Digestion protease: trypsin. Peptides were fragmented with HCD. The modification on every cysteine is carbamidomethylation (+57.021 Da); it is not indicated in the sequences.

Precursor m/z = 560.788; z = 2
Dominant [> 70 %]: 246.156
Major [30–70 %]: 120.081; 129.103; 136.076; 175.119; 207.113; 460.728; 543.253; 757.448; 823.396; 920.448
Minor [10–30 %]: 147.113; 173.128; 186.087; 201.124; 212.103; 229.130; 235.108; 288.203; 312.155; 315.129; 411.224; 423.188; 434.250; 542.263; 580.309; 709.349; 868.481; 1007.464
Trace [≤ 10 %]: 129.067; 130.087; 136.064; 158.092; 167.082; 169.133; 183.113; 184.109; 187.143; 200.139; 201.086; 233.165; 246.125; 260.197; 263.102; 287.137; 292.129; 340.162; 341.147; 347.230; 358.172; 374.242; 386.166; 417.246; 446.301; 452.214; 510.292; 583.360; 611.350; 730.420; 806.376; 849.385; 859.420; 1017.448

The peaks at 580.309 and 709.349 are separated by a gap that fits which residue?
A residue mass of 129.043, that of glutamate (E), matches the observed gap of 129.040.

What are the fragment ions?
175.12  y1
288.20  y2
417.25  y3
580.31  y4
709.35  y5
823.40  y6
920.45  y7
460.73  y7^2
201.12  b2
158.09  y1-NH3
806.38  y6-NH3
452.21  y7-NH3^2
183.11  b2-H2O
173.13  a2
341.15  int. PNE
136.08  Imm-Y

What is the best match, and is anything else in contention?
ISPNEYELR [99%]

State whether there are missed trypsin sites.
Missed sites: 0.